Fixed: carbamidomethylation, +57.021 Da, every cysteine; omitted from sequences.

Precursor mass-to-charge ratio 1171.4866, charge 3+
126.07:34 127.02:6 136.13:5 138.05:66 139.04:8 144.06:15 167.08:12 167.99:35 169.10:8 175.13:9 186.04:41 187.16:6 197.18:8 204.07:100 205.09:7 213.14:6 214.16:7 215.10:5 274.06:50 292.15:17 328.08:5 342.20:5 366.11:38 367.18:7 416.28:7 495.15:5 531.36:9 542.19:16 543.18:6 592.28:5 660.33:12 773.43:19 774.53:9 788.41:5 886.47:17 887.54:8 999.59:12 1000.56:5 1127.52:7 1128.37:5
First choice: none found

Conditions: In terms of species, the sample is from Homo sapiens. Conditions of this sample: material: fresh frozen brain tissue; clinical group: normal brain. MS/MS acquired on Orbitrap Fusion Lumos. The fragment scans are low resolution (about ±0.5 m/z).